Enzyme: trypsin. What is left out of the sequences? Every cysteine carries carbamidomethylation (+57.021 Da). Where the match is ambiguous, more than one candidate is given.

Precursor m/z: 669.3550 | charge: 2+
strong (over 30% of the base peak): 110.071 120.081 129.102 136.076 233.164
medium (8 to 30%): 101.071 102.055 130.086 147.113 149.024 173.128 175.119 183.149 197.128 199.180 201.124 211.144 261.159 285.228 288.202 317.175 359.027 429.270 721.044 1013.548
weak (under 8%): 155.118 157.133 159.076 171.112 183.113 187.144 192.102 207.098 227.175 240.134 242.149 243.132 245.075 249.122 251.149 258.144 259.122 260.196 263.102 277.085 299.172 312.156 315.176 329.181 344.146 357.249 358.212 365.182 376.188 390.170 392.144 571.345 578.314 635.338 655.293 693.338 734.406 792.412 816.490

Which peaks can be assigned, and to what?
147.113 [y(1) +K] | 635.338 [y(5)] | 734.406 [y(6) +V] | 261.159 [b(2) +LF] | 376.188 [b(3) +D] | 129.102 [y(1)-18] | 130.086 [y(1)-17] | 571.345 [y(5)-64] | 1013.548 [y(9)-64] | 233.164 [a(2)] | 344.146 [internal DEV] | 390.170 [internal M[Oxidation]EI] | 392.144 [internal FDE] | 102.055 [imm(E)] | 120.081 [imm(F)]

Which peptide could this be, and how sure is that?
1) LFDEVVM[Oxidation]EIVK: high

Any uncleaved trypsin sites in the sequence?
Zero.